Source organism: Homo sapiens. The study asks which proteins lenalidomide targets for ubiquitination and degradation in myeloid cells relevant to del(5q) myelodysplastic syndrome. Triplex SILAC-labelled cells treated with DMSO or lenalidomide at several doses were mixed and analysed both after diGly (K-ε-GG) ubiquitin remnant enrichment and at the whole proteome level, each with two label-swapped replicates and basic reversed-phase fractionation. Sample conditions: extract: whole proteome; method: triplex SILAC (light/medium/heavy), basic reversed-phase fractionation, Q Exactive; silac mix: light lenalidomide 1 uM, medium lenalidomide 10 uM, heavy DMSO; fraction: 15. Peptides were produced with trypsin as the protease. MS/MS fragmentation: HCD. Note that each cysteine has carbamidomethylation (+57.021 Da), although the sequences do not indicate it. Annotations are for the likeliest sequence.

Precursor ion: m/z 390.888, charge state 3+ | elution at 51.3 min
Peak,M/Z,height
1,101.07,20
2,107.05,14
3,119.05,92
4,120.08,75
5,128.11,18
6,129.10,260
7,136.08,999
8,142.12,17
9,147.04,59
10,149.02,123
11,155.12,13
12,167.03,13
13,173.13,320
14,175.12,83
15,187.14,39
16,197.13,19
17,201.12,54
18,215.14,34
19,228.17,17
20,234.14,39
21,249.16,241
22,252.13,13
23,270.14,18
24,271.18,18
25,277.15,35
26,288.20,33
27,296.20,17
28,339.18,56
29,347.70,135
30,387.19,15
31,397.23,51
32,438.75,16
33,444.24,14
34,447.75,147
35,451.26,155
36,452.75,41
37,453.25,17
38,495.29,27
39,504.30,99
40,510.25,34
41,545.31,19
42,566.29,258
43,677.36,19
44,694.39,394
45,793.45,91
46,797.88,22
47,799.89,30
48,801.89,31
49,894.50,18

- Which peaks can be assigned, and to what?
  175.12: y1 +R
288.20: y2 +L
451.26: y3 +Y
566.29: y4 +D
694.39: y5 +K
347.70: y5(2+)
793.45: y6 +V
397.23: y6(2+)
894.50: y7 +T
447.75: y7(2+)
504.30: y8(2+) +L
277.15: b2 +YL
271.18: y2-NH3
677.36: y5-NH3
339.18: y5-NH3(2+)
438.75: y7-H2O(2+)
495.29: y8-H2O(2+)
249.16: a2
173.13: internal TV-CO
187.14: internal LT-CO
197.13: internal LT-H2O
201.12: internal TV
215.14: internal LT
228.17: internal VK
444.24: internal TVKD
136.08: Y immonium

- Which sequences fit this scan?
  YLTVKDYLR (prob. 0.99)

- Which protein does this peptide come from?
  ATPase family AAA domain-containing protein 2 (ATAD2, Q6PL18), residues 1043 to 1051.

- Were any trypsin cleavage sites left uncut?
  Missed sites: 1, after K5.